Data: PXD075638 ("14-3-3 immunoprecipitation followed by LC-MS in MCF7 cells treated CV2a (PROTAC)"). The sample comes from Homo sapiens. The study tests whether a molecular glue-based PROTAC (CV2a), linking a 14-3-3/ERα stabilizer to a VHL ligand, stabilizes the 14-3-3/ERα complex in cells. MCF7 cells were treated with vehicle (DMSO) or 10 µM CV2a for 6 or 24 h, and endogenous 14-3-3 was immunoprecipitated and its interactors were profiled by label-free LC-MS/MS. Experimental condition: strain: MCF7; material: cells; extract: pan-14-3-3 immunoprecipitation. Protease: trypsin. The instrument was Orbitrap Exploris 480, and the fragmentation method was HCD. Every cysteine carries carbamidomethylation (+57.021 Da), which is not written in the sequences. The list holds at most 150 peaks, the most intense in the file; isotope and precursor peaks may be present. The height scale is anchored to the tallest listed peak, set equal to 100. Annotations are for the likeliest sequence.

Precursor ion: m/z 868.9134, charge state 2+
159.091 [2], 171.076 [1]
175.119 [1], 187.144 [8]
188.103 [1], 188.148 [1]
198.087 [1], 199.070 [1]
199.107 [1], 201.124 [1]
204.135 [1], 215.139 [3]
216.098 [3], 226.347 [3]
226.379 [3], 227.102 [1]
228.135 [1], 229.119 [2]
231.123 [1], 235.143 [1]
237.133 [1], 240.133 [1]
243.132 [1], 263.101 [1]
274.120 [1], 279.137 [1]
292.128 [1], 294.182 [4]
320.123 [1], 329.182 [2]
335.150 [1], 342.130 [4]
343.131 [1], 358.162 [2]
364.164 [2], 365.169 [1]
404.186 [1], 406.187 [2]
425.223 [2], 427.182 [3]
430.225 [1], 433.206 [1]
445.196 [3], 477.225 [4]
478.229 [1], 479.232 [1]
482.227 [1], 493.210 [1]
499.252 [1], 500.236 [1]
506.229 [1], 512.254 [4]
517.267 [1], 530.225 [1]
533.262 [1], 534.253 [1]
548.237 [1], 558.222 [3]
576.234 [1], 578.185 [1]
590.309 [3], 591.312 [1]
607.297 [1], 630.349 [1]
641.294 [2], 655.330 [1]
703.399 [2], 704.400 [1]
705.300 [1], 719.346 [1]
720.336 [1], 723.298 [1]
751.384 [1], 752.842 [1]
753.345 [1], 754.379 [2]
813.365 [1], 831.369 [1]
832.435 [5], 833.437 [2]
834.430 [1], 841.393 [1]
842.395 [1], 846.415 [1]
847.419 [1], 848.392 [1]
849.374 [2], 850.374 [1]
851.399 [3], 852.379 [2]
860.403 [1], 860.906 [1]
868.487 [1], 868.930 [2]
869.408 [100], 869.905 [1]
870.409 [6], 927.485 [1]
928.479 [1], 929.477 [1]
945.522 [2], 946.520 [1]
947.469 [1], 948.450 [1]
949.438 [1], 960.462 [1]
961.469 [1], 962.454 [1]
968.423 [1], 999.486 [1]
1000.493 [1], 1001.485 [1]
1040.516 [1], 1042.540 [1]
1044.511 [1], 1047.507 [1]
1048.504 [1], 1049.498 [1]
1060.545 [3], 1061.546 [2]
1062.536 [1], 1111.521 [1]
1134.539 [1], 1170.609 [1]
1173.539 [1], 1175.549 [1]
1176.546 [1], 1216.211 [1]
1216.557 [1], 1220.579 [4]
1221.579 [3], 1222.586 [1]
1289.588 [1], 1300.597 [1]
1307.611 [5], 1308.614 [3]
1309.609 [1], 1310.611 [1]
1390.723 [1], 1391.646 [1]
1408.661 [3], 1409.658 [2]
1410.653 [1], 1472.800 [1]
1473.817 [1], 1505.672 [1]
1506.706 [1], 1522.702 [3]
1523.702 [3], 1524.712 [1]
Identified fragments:
175.119 → y1
335.150 → y2
406.187 → y3
477.225 → y4
590.309 → y5
703.399 → y6
832.435 → y7
945.522 → y8
1060.545 → y9
1220.579 → y10
1307.611 → y11
1408.661 → y12
1522.702 → y13
215.139 → b2
329.182 → b3
517.267 → b5
1042.540 → y9-H2O
1505.672 → y13-NH3
752.842 → y13-H2O^2
753.345 → y13-NH3^2
499.252 → b5-H2O
500.236 → b5-NH3
187.144 → a2
860.403 → parent-NH3^2
358.162 → internal DIE
188.148 → a2 iso1
478.229 → y4 iso1
479.232 → y4 iso2
591.312 → y5 iso1
704.400 → y6 iso1
833.437 → y7 iso1
860.906 → parent-NH3^2 iso1
946.520 → y8 iso1
1061.546 → y9 iso1
1221.579 → y10 iso1
1222.586 → y10 iso2
1308.614 → y11 iso1
1309.609 → y11 iso2
1310.611 → y11 iso3
1409.658 → y12 iso1
1410.653 → y12 iso2
1523.702 → y13 iso1
1524.712 → y13 iso2
Match: TINTSCDIELLAACR
Confidence: 90%
Modified residues: only the fixed ones
Theoretical neutral mass: 1735.8233 Da
Precursor mass error: -6.4 ppm
Intensity explained: 28%
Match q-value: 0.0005
Protein match: Unconventional myosin-VI (MYO6, Q9UM54)
Location: 1097-1111
Protein's organism: Homo sapiens
Peptide ends: one end was not made by the enzyme
Residues whose order the peaks leave open: T1-I2